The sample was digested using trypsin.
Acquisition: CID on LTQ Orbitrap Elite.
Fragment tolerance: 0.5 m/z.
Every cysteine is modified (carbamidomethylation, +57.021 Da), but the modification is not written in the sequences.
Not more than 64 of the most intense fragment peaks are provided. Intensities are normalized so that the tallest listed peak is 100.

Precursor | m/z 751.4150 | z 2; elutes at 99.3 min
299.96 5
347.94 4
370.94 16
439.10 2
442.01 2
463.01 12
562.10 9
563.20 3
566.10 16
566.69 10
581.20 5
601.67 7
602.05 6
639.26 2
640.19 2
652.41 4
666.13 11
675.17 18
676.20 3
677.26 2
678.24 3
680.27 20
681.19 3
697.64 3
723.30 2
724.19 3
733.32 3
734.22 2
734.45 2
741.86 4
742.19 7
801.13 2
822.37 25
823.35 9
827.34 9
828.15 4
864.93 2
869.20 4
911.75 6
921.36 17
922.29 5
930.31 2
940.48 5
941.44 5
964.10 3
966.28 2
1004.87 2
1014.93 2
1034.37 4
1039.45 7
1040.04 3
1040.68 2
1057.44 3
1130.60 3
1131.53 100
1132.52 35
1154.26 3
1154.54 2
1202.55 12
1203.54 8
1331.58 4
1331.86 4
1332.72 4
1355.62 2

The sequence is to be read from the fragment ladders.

Since the precursor at m/z 751.4150 has charge 2+, its neutral mass is 1500.815 Da.

For the y series, read from the C-terminus and start from water plus a proton (19.018):
y ion 347.94: +328.92 = residues not identified by this step
y ion 463.01: +115.07 = D
y ion 562.10: +99.09 = V
y ion 675.17: +113.07 = L/I
y ion 822.37: +147.20 = F
y ion 921.36: +98.99 = V
y ion 1034.37: +113.01 = L/I
y ion 1131.53: +97.16 = P
y ion 1202.55: +71.02 = A
y ion 1331.58: +129.03 = E
Delta mass, final y ion to intact peptide (MH+): 170.24 = a gap that may be A + V, or G + L/I (this step gives no order)

From a start of one proton (1.007), the b ions read from the N-terminal end:
b ion 299.96: +298.95 = a gap that may be L/I + W (this step gives no order)
b ion 370.94: +70.98 = A
b ion 581.20: +210.26 = a gap that may be L/I + P (this step gives no order)
b ion 680.27: +99.07 = V
b ion 827.34: +147.07 = F
b ion 940.48: +113.14 = L/I
b ion 1039.45: +98.97 = V
b ion 1154.54: +115.09 = D
b ion 1355.62: +201.08 = a gap that may be N + S (this step gives no order)
How far from the last b ion to MH+ minus water? 128.19 = K/Q

That gives <170.24>EAPLVFLVD<201.08>(K/Q); these steps do not settle the rest. Any L could be I.

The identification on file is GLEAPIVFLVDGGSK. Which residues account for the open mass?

170.24 Da is GL, whose residues add up to 170.106.
201.08 Da is GGS, whose residues add up to 201.075.
Peptide mass: 1500.819 Da (calculated).

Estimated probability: 0.99
Peak annotations: y4 347.94, y5 463.01, y6 562.10, y7 675.17, y8 822.37, y9 921.36, y10 1034.37, y11 1131.53, y11^2+ 566.10, y12 1202.55, y12^2+ 601.67, y13 1331.58, y13^2+ 666.13, b3 299.96, b4 370.94, b6 581.20, b7 680.27, b8 827.34, b9 940.48, b10 1039.45, b11 1154.54, b14 1355.62, y7 iso1 676.20, b7 iso1 681.19, y8 iso1 823.35, b8 iso1 828.15, y9 iso1 922.29, y11 iso1 1132.52, y12 iso1 1203.54